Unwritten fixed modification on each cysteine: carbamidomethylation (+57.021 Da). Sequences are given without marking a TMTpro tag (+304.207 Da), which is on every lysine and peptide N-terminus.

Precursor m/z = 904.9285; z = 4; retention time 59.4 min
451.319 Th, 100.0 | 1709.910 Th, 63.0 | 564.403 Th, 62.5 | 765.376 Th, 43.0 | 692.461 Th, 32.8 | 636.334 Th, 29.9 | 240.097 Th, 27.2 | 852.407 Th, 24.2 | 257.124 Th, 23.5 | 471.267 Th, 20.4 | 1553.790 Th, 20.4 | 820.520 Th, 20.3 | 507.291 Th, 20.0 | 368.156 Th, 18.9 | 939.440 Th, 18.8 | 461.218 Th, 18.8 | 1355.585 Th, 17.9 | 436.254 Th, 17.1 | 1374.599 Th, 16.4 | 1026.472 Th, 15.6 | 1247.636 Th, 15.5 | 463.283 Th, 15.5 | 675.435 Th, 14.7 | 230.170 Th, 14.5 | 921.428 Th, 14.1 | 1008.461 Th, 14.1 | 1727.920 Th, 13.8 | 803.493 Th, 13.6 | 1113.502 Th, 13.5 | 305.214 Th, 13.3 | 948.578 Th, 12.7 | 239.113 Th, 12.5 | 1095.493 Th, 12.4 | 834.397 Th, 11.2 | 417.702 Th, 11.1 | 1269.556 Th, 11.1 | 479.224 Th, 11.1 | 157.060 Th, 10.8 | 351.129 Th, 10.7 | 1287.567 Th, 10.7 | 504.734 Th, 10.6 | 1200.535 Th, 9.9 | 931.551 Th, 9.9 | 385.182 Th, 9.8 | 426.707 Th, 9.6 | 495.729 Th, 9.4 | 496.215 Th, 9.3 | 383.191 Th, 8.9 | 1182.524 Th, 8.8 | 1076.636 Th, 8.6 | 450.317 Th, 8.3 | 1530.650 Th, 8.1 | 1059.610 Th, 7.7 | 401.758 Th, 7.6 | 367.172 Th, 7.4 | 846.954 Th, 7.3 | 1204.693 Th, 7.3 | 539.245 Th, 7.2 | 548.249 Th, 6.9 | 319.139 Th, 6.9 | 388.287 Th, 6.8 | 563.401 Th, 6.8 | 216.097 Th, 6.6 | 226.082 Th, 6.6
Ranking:
  MAEESSSSSSSSS(ph)PTAATSQQQQQQQLK (60%)
  MAEESSSSSSSS(ph)SPTAATSQQQQQQQLK (15%)
  MAEESSSSSSSSSPTAATS(ph)QQQQQQQLK (10%)
  MAEESSSSSSSSSPT(ph)AATSQQQQQQQLK (5%)
Taxon: Mus musculus | Precursor neutral mass: 3615.685 Da
Assignments (best match): {"y1": 451.319, "y2": 564.403, "b4": 765.376, "y3": 692.461, "b3": 636.334, "b5": 852.407, "QQ internal": 257.124, "y4": 820.520, "b2": 507.291, "b6": 939.440, "b1": 436.254, "b11": 1374.599, "b7": 1026.472, "y3-17": 675.435, "b6-18": 921.428, "b7-18": 1008.461, "y4-17": 803.493, "b8": 1113.502, "tag ion": 305.214, "y5": 948.578, "b8-18": 1095.493, "b5-18": 834.397, "b10-18": 1269.556, "b10": 1287.567, "b9": 1200.535, "y5-17": 931.551, "QQQ internal": 385.182, "b9-18": 1182.524, "y6": 1076.636, "b13-98": 1530.650, "y6-17": 1059.610, "y7": 1204.693, "SQ internal": 216.097}

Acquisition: The biological material was derived from Mus musculus. Conditions of this sample: material: chondrocytes; extract: phosphopeptide enriched (Fe-NTA); fraction: 04. Digestion enzyme: trypsin. The mass spectrometer was Orbitrap Fusion Lumos.